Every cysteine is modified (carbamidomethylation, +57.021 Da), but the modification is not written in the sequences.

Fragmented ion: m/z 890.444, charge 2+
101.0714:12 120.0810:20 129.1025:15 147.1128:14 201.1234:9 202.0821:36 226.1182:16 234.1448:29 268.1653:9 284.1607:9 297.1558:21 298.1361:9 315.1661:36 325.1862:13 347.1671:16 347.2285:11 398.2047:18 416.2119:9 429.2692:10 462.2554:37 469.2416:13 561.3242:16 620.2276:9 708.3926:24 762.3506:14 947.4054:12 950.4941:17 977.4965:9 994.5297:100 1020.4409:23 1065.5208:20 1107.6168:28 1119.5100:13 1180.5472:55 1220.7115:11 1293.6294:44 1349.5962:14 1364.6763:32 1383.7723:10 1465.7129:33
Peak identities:
ion	m/z
immonium Q	101.0714
immonium F	120.0810
y1-H2O+	129.1025
y1+	147.1128
internal SL	201.1234
b2+	202.0821
y2+	234.1448
b3-H2O+	297.1558
b3-NH3+	298.1361
b3+	315.1661
y3+	347.2285
b4-H2O+	398.2047
b4+	416.2119
y4+	462.2554
b5-H2O+	469.2416
y5+	561.3242
y6+	708.3926
y8+	950.4941
y9+	1065.5208
y10+	1180.5472
y11+	1293.6294
y12+	1364.6763
y13+	1465.7129
Best candidate: NSLTALDDNQFVDISK
Assignment confidence: confident
Modifications: none
Theoretical neutral mass: 1778.8687 Da
Explained intensity: 63%
Protein match: Catenin alpha-3 (Ctnna3, Q65CL1)
Residues: 596-611
Organism: Mus musculus
Measured neutral mass: 1778.873 Da

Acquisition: Species sampled: Mus musculus. Recorded for this sample: material: heart. The peptides come from proteins digested with trypsin. Acquisition instrument: Q Exactive.